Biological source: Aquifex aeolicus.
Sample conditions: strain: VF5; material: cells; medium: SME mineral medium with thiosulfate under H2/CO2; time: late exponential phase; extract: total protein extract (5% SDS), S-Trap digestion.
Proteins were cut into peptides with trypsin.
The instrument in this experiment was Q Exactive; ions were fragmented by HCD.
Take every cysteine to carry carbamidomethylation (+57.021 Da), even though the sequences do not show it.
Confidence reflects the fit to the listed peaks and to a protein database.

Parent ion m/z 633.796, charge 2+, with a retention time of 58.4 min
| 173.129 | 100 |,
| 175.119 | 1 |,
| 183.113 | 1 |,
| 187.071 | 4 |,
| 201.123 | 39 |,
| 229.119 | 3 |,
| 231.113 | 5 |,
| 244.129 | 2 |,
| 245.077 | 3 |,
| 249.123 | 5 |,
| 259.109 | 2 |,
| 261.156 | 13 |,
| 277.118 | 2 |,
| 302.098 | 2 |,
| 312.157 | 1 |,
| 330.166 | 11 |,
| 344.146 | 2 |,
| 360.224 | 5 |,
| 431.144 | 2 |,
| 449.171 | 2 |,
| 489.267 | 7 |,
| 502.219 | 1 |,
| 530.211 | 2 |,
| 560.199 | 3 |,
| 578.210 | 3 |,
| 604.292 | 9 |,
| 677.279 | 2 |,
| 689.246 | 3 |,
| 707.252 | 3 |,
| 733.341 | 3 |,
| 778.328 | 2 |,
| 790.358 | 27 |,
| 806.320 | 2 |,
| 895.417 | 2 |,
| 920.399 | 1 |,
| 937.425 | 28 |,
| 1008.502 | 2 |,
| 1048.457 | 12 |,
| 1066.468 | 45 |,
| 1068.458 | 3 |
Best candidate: TVEFGEDEVNK, 0.99
PTMs: none
Chemical formula: C54H83N13O22
Theoretical neutral mass: 1265.5776 Da
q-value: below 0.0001
Source protein: RNA 2',3'-cyclic phosphodiesterase (aq_768, O66967)
Protein positions: 153-163
Observed mass: 1265.577 Da
Residues the ladder does not order: T1-V2, N10-K11
Explained peaks: 173.129 is a2; 183.113 is b2-18; 187.071 is internal-GE; 201.123 is b2; 229.119 is internal-VE; 244.129 is y2-17; 245.077 is internal-ED; 249.123 is internal-EF-28; 259.109 is internal-EF-18; 261.156 is y2; 277.118 is internal-EF; 302.098 is internal-GED; 312.157 is b3-18; 330.166 is b3; 344.146 is internal-DEV; 360.224 is y3; 431.144 is internal-GEDE; 489.267 is y4; 604.292 is y5; 733.341 is y6; 778.328 is b7; 790.358 is y7; 920.399 is y8-17; 937.425 is y8; 1048.457 is y9-18; 1066.468 is y9